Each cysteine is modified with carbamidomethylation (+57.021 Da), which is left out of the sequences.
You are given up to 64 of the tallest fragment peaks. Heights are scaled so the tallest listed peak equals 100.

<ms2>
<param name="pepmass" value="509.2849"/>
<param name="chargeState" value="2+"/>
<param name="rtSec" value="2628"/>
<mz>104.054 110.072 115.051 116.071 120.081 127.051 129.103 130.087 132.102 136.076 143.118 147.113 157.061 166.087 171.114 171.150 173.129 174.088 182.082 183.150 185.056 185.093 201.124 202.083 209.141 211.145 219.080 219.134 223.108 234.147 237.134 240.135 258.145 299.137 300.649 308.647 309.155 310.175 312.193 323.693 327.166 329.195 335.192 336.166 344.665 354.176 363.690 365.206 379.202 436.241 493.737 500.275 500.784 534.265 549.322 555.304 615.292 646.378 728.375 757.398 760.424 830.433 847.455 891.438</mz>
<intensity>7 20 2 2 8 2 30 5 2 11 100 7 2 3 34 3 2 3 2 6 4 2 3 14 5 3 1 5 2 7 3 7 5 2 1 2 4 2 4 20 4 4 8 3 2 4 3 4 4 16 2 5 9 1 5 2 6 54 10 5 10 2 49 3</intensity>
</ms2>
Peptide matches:
#1 GISNPITTSK | 99%
Matched intensity: 72%
Backbone bonds with an ion: 8 of 9
Source protein: SERTA domain-containing protein 4 (SERTAD4, Q9NUC0)
Location: 64-73
Observed mass: 1016.555 Da
Order not shown by the fragments: G1-I2
Fragment matches:
- y1-H2O, 129.103
- y1-NH3, 130.087
- a2, 143.118
- y1, 147.113
- b2, 171.114
- internal-IS-CO, 173.129
- internal-SN-CO, 174.088
- internal-PI-CO, 183.150
- internal-IS, 201.124
- internal-SN, 202.083
- internal-PI, 211.145
- y2, 234.147
- b3-H2O, 240.135
- b3, 258.145
- internal-SNP, 299.137
- internal-PIT, 312.193
- y6 2+, 323.693
- y3, 335.192
- b4-H2O, 354.176
- y4, 436.241
- precursor-H2O 2+, 500.275
- y5, 549.322
- y6, 646.378
- y7, 760.424
- y8-NH3, 830.433
- y8, 847.455

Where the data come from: Sample: Homo sapiens. Recorded for this sample: material: cells; extract: HLA class I bound peptides (immunoprecipitation); method: Q Exactive. Fragmented using HCD.